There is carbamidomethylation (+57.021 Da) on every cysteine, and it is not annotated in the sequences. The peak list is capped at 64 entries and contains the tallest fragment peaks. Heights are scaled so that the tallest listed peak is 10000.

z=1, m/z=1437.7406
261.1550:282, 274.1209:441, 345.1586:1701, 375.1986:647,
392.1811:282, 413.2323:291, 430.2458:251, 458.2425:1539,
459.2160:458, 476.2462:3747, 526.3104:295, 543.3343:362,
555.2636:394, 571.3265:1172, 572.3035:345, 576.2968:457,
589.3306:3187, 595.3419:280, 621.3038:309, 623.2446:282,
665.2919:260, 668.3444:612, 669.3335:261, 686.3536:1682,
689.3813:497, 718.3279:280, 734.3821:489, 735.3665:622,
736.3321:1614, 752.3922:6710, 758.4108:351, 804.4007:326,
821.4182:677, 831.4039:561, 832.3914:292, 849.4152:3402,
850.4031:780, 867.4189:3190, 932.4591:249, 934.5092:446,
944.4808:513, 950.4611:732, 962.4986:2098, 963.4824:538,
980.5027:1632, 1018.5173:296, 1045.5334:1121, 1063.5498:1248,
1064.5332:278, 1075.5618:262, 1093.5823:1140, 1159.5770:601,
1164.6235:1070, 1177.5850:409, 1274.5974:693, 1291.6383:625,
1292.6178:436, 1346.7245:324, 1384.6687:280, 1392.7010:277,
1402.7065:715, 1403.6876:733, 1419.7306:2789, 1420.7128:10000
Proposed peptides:
- CLALLDYLTNNK: 99%
PTMs: only the fixed ones
Calculated mass: 1436.7334 Da
Precursor error: -0.0 ppm
Share of listed intensity explained: 82%
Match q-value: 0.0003
Protein: Vitellogenin (NEMVEDRAFT_v1g205229, A7S177)
Stretches of unproven order: C1-L2
Ions assigned:
261.16,y2
274.12,b2
345.16,b3
375.20,y3
392.18,internal-LDY
430.25,a4
458.24,b4
476.25,y4
543.33,a5
571.33,b5
589.33,y5
668.34,b6-H2O
686.35,b6
734.38,y6-H2O
735.37,y6-NH3
752.39,y6
821.42,a7
831.40,b7-H2O
849.42,b7
867.42,y7
934.51,a8
944.48,b8-H2O
962.50,b8
963.48,y8-NH3
980.50,y8
1045.53,b9-H2O
1063.55,b9
1093.58,y9
1159.58,b10-H2O
1164.62,y10
1177.59,b10
1274.60,b11-NH3
1291.64,b11
1419.73,parent-H2O
1420.71,parent-NH3

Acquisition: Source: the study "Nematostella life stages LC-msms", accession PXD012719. Sample from Nematostella vectensis. Proteins were digested with trypsin. Mass spectrometer: Q Exactive. Processing: isotope clusters collapsed and converted to charge 1; other peaks left as measured.